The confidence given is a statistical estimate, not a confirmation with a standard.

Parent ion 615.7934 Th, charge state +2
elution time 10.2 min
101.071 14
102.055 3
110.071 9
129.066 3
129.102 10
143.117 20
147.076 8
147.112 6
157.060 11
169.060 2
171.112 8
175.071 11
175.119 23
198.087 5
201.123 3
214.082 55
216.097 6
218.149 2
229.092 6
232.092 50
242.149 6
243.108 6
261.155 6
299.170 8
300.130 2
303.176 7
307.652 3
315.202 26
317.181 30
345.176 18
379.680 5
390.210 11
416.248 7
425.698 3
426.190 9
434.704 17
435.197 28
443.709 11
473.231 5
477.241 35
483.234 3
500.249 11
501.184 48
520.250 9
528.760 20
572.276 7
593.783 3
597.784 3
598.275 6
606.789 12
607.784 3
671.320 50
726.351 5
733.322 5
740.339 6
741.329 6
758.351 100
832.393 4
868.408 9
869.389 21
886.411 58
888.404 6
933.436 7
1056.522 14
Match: SSGLQSGHSSQR
Chance of being right: 99%
Modified residues: none; Chemical formula: C47H79N19O20; Matched intensity: 78%; Protein match: AF4/FMR2 family member 4 (AFF4, Q9UHB7); Position in protein: 124-135; Species: Homo sapiens; Order not fixed by the main ion series: G7-H8
Identified fragments: 101.071 imm. Q, 110.071 imm. H, 143.117 int. GL-CO, 147.076 a2, 157.060 b2-H2O, 171.112 int. GL, 175.071 b2, 175.119 y1, 198.087 int. QS-H2O, 214.082 b3-H2O, 216.097 int. QS, 232.092 b3, 242.149 int. LQ, 299.170 int. GLQ, 303.176 y2, 317.181 a4, 345.176 b4, 379.680 y7^2, 390.210 y3, 434.704 y8-H2O^2, 435.197 y8-NH3^2, 443.709 y8^2, 473.231 b5, 477.241 y4, 500.249 y9^2, 520.250 y10-NH3^2, 528.760 y10^2, 572.276 y11^2, 606.789 prec-H2O^2, 671.320 y6, 740.339 y7-H2O, 741.329 y7-NH3, 758.351 y7, 869.389 y8-NH3, 886.411 y8, 1056.522 y10

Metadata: In terms of species, the sample is from Homo sapiens. Conditions of this sample: run type: fraction series; strain: MHCC97H; material: cells; health: hepatocellular carcinoma; method: Q Exactive, data-dependent LC-MS/MS. Peptide fragmentation: HCD.